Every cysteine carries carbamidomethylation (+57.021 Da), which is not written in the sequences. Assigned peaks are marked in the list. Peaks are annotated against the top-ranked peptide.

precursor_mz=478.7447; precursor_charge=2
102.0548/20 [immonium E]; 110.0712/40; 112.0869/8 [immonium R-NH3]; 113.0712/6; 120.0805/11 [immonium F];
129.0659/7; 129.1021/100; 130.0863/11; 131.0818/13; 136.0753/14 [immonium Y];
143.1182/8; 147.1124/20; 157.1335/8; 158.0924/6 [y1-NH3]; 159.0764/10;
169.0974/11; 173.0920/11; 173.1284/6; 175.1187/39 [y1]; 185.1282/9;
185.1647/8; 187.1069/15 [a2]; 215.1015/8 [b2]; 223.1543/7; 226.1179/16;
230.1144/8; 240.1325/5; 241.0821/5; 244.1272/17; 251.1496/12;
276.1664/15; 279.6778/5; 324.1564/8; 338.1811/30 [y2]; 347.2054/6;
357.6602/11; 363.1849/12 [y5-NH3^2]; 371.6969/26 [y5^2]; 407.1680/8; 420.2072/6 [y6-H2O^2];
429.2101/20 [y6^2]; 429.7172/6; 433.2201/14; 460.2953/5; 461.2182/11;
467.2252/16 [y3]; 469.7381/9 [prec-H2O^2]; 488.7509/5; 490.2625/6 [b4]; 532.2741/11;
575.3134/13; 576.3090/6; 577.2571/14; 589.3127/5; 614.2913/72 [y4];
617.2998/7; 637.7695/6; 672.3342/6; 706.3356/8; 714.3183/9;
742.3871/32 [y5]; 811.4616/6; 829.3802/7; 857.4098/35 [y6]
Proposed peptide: VDKFEYR (prob. 0.99)
PTMs: none
Explained intensity: 42%
Bond coverage: 6 of 6
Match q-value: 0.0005
Termini: one end was not made by the enzyme
Residues whose order the peaks leave open: none

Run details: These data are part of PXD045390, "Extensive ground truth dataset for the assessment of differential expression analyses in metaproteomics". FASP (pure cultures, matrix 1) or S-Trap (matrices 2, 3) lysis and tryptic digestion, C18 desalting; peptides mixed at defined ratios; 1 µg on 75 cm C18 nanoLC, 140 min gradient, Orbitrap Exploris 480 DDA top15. Digestion enzyme: trypsin. Spectra from Orbitrap Exploris 480, fragmentation method HCD.